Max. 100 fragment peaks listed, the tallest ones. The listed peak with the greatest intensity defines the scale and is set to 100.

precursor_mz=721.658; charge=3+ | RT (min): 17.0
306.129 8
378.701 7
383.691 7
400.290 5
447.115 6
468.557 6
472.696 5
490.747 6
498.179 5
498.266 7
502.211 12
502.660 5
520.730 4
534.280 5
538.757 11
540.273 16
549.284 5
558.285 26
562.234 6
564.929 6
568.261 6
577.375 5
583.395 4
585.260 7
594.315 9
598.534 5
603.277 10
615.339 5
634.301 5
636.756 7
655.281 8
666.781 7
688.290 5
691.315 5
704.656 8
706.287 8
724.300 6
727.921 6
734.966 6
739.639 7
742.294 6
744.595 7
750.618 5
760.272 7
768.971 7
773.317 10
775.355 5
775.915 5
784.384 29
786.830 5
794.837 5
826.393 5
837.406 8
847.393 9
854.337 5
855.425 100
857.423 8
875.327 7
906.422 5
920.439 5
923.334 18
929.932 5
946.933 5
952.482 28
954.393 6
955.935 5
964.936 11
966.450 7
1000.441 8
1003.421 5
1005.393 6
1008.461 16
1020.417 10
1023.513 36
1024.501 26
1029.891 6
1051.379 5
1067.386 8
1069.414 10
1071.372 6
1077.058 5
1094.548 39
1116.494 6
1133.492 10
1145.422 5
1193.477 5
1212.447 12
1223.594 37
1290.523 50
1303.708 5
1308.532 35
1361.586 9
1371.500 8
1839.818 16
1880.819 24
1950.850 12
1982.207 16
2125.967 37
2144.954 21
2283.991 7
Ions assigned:
306.129	y3
383.691	b8-H2O 2+
540.273	b6-H2O
558.285	b6
655.281	y20 3+
706.287	y7-H2O
724.300	y7
784.384	b8
837.406	b9-H2O
855.425	b9
952.482	b10
955.935	b20-H2O 2+
964.936	b20 2+
1008.461	b21 2+
1023.513	b11
1069.414	y10
1094.548	b12
1193.477	y12-H2O
1223.594	b13
1290.523	y13-H2O
1308.532	y13
1361.586	y14-H2O
1839.818	b19-H2O
Candidates, best first:
1) KAEGTAPEAPAAESESTTEASE [0.99]
Modified residues: none
Formula: C87H139N23O41
Monoisotopic mass: 2161.9499 Da
Explained intensity: 46%
Bonds covered: 12 of 21
Taxon: Flavobacterium johnsoniae

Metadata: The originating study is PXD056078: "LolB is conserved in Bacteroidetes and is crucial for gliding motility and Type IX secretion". organism=Flavobacterium johnsoniae. Proteins were proteolysed with trypsin. Spectrometer: timsTOF Pro.